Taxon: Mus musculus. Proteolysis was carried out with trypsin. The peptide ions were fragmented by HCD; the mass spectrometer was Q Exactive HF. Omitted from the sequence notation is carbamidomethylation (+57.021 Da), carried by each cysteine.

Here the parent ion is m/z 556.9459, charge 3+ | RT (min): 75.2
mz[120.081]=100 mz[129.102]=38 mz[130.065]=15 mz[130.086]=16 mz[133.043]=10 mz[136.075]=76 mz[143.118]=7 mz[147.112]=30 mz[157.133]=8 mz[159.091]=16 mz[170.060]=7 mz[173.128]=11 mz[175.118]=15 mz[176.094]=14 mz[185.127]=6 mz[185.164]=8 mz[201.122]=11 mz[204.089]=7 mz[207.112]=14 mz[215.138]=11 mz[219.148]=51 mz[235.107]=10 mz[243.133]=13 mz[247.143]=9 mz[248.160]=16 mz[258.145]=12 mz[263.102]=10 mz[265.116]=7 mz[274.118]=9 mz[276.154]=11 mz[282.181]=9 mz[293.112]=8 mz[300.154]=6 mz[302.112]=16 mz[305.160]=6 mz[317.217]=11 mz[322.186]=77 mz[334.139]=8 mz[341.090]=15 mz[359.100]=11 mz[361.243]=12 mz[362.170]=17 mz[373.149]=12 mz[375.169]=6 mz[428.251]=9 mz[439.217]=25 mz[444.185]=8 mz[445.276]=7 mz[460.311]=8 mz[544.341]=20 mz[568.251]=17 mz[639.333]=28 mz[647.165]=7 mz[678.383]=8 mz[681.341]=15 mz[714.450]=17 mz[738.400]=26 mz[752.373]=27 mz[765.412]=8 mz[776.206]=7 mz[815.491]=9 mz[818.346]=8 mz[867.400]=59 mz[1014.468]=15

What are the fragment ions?
y1 147.11; y2 276.15; y3 439.22; y5 639.33; y6 738.40; b3 375.17; b6 818.35; y1-H2O 129.10; y1-NH3 130.09; y2-H2O 258.15; internal WQE 444.19; Y immonium 136.08; W immonium 159.09

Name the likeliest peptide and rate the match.
MKDWQEIVSLYEK
Chance of being right: 0.99

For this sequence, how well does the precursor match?
theoretical_mz=556.9482; error=-4.2 ppm.